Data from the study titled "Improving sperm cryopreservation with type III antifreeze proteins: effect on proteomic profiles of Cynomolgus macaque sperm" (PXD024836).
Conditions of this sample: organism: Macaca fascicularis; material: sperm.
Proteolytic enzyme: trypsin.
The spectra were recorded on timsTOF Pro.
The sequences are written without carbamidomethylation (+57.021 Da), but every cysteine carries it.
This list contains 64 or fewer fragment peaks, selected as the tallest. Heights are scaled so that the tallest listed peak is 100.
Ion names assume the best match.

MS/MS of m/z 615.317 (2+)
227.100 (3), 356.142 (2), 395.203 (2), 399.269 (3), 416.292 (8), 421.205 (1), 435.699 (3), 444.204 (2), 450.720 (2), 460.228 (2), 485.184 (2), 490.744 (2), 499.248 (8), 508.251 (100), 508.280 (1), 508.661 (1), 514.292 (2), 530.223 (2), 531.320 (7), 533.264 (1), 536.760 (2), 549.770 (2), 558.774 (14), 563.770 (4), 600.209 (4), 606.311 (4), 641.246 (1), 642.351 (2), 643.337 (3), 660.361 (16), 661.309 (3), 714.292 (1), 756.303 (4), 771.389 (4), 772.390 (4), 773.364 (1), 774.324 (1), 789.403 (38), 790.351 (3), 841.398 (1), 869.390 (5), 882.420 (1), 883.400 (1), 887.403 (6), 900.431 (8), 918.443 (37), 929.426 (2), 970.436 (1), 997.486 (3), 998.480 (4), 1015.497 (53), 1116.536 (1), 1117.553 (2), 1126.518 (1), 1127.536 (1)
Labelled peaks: y3 (416.292), y4 (531.320), y5 (660.361), y6 (789.403), y6^2+ (395.203), y7 (918.443), y8 (1015.497), y8^2+ (508.251), y9 (1116.536), y9^2+ (558.774), b8 (970.436), y3-NH3 (399.269), y4-NH3 (514.292), y5-H2O (642.351), y5-NH3 (643.337), y6-H2O (771.389), y7-H2O (900.431), y7-H2O^2+ (450.720), y8-H2O (997.486), y8-H2O^2+ (499.248), y9-H2O^2+ (549.770), b9-H2O^2+ (533.264), parent-H2O^2+ (606.311), internal PE (227.100), internal PEE (356.142), internal PEEE (485.184), internal PEEED (600.209), internal PEEEDR (756.303)
Likeliest peptide: LTPEEEDRLK (confidence 0.99)
PTMs: none; Elemental formula: C52H88N14O20; Calculated monoisotopic mass: 1228.6299 Da; Share of listed intensity explained: 84%; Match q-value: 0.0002; Precursor neutral mass: 1228.619 Da